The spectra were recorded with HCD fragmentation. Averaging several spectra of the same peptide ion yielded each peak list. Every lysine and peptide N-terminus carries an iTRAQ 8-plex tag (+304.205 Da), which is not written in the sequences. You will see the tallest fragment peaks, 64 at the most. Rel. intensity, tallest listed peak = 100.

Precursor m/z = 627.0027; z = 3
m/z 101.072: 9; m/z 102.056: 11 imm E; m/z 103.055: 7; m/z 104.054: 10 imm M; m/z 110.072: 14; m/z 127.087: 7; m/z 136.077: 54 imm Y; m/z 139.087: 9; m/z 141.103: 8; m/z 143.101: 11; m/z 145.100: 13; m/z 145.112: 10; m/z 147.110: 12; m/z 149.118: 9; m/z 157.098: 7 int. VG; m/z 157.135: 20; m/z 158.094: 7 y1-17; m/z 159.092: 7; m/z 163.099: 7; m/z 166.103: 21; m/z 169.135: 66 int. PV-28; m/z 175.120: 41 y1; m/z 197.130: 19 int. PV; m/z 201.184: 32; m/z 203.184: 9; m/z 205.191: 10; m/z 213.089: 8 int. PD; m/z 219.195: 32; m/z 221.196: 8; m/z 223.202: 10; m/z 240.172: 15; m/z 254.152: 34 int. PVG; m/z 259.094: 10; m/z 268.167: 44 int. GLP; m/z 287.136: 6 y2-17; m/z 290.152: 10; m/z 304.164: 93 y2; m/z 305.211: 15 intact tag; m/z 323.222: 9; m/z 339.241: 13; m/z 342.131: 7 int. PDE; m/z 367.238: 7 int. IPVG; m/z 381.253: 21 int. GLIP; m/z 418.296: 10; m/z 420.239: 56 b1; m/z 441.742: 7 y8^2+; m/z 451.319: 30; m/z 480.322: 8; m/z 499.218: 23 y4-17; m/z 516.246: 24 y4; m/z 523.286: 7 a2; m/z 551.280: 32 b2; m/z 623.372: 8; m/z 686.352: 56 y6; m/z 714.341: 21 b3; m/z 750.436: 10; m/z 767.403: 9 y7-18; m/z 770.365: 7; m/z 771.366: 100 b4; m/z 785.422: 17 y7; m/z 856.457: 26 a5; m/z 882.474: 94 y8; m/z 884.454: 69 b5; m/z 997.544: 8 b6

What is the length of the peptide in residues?
14 residues in total.

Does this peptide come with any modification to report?
The answer is no.

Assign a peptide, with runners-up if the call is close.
{"DMYGLIPVGLPDER": "confident, 99%"}